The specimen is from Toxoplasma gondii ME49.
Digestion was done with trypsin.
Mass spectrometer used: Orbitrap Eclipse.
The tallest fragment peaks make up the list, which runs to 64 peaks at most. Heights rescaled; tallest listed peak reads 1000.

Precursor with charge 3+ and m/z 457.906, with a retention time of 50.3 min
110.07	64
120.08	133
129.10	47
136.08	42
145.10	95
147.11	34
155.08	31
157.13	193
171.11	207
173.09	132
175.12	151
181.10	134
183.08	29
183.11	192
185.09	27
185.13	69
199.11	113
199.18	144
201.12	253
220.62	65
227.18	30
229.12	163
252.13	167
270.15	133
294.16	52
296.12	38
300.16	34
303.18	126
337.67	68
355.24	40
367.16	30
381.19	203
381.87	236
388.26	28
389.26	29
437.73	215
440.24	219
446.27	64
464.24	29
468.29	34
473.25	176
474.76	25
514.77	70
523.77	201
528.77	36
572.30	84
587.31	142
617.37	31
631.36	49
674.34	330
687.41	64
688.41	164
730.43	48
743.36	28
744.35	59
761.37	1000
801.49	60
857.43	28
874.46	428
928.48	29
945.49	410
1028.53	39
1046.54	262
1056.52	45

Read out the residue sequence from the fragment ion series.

The precursor at m/z 457.906 with charge 3+ has a neutral mass of 1370.696 Da.

The y-ion series, read from the C-terminus, with a start of 19.018 (water plus a proton):
y1 175.12: +156.10 = R
y2 303.18: +128.06 = Q
y3 440.24: +137.06 = H
y4 587.31: +147.07 = F
y5 674.34: +87.03 = S
y6 761.37: +87.03 = S
y7 874.46: +113.09 = L/I
y8 945.49: +71.03 = A
y9 1046.54: +101.05 = T
Remaining mass between the last y ion and MH+: 325.16 = a stretch of undetermined residues

So far the sequence reads <325.16>TALSSFHQR, with masses in place of the unread parts. Mass does not tell L from I, so L stands for either.

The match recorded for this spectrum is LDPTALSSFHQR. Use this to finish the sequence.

325.16 = LDP (calculated 325.164)
Calculated mass 1370.694 Da; observed 1370.696 Da.

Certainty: very high
Fragment matches: 110.07 is imm. H, 120.08 is imm. F, 145.10 is int(TA-CO), 155.08 is int(TA-H2O), 157.13 is int(AL-CO), 171.11 is int(PT-CO), 173.09 is int(TA), 175.12 is y1, 181.10 is int(PT-H2O), 185.13 is int(AL), 199.11 is int(PT), 201.12 is a2, 220.62 is y3++, 229.12 is b2, 252.13 is int(PTA-H2O), 270.15 is int(PTA), 294.16 is y4++, 303.18 is y2, 337.67 is y5++, 381.19 is y6++, 381.87 is y10+++, 437.73 is y7++, 440.24 is y3, 464.24 is y8-H2O++, 473.25 is y8++, 514.77 is y9-H2O++, 523.77 is y9++, 572.30 is y10++, 587.31 is y4, 674.34 is y5, 743.36 is y6-H2O, 761.37 is y6, 857.43 is y7-NH3, 874.46 is y7, 945.49 is y8, 1028.53 is y9-H2O, 1046.54 is y9